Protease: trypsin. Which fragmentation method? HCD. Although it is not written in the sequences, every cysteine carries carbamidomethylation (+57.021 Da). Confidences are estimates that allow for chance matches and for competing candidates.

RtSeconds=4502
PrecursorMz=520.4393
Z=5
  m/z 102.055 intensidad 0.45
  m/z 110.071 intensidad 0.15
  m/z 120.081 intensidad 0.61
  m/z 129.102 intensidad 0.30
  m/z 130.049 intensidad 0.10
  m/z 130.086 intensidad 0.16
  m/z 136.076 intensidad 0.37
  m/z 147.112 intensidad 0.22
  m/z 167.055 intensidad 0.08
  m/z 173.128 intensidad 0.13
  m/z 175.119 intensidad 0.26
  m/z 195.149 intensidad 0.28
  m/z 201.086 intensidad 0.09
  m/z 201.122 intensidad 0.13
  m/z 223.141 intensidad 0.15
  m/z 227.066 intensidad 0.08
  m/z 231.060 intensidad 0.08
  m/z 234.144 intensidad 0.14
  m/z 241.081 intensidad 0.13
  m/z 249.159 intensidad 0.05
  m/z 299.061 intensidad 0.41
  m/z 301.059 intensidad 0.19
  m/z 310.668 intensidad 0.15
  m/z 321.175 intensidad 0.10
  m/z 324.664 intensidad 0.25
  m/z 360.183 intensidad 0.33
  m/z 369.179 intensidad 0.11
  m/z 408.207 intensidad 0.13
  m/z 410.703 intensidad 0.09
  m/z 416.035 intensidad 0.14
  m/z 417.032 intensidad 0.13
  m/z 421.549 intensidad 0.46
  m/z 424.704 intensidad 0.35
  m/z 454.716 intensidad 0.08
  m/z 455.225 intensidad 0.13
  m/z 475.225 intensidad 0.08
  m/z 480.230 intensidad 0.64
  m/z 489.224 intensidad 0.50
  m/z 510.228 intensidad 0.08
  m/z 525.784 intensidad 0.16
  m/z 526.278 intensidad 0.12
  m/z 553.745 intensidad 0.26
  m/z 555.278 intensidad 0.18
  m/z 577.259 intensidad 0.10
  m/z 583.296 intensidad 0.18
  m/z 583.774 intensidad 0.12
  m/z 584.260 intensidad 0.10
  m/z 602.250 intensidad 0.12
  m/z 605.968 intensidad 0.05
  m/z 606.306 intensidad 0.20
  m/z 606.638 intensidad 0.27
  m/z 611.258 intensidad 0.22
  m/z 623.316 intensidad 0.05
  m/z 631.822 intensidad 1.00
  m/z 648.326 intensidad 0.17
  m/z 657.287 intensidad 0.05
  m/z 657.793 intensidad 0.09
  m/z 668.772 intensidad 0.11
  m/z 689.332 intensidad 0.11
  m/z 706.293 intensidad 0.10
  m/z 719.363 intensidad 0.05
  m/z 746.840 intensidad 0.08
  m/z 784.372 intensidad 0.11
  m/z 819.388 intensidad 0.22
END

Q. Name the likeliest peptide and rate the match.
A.
1. DRAHPAAEEEDDPDRPIEFSSSK | confident, 99%

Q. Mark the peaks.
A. 102.055 (imm(E)), 110.071 (imm(H)), 120.081 (imm(F)), 129.102 (y(1)-H2O), 130.086 (y(1)-NH3), 147.112 (y(1)), 201.086 (internal AE), 231.060 (internal DD), 234.144 (y(2)), 321.175 (y(3)), 324.664 (b(6)++), 360.183 (b(7)++), 369.179 (internal PAAE), 408.207 (y(4)), 421.549 (y(11)+++), 424.704 (b(8)++), 480.230 (b(4)), 489.224 (b(9)++), 525.784 (y(9)++), 553.745 (b(10)++), 555.278 (y(5)), 583.296 (y(10)++), 584.260 (y(15)+++), 602.250 (b(11)-H2O++), 611.258 (b(11)++), 623.316 (y(11)-NH3++), 631.822 (y(11)++), 648.326 (b(6)), 668.772 (b(12)++), 689.332 (y(12)++), 719.363 (b(7)), 746.840 (y(13)++)

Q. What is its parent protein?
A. Ubiquinol-cytochrome c reductase complex assembly factor 4 (UQCC4, Q4G0I0), residues 34 to 56.